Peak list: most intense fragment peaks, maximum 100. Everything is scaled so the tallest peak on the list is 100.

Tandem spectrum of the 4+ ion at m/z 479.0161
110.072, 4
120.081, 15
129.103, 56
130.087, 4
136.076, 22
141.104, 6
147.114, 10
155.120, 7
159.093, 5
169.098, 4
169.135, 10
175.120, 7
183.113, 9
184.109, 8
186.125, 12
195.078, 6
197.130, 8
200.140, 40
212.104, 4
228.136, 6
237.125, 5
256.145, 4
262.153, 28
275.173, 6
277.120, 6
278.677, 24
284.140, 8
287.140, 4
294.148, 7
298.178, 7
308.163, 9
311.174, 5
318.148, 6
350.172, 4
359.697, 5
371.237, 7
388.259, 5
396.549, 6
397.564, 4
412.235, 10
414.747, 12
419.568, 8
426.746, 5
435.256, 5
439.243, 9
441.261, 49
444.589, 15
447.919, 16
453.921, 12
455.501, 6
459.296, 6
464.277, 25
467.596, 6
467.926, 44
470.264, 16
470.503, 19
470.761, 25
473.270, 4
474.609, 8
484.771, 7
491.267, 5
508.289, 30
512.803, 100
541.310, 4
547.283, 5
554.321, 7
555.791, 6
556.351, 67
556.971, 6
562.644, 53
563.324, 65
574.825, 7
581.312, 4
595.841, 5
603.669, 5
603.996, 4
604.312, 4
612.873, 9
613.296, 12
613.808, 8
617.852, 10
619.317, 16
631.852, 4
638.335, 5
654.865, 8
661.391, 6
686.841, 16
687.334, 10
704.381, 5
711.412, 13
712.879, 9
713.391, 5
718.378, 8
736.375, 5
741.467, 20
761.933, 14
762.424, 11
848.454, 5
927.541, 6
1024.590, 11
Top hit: NIYTILRSPHVNKDSR 0.99
Modifications: none; Molecular formula: C83H137N27O25; Share of listed intensity explained: 21%; Bonds covered: 9 of 15; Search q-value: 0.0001; Source protein: Small ribosomal subunit protein uS10 (rpsJ, A0A8S0X3J1); Protein's organism: Acididesulfobacillus acetoxydans; Neutral mass: 1912.035 Da
What each peak is: y1 175.12, y2 262.15, y4+++ 169.10, y5 619.32, y6++ 359.70, y11++ 654.87, y12++ 711.41, y12+++ 474.61, y13++ 761.93, y13+++ 508.29, y14+++ 562.64, b2 228.14, b12+++ 470.26, a2 200.14, imm. H 110.07, imm. Y 136.08
Probable second peptide in the scan: NPVTPWGKPALGAK (3+, m/z 479.27): y1 147.11, b2 212.10, y3 275.17, b3 311.17, y4 388.26, y5 459.30, y6 556.35, y8 741.47, y9 927.54

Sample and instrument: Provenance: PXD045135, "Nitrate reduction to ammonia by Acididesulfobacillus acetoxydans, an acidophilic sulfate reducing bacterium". organism=Acididesulfobacillus acetoxydans. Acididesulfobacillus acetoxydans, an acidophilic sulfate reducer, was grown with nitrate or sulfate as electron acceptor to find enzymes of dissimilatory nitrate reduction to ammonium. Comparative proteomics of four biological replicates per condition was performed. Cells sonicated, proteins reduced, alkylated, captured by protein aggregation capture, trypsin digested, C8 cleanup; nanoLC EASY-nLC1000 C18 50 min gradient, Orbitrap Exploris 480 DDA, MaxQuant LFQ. The sample: strain: DSM 29876; material: cells; medium: anoxic basal medium with glycerol and yeast extract; time: mid-exponential phase; treatment: sulfate as electron acceptor (20 mM sulfate). Enzyme: trypsin. The spectra come from Orbitrap Exploris 480, and fragmentation was by HCD.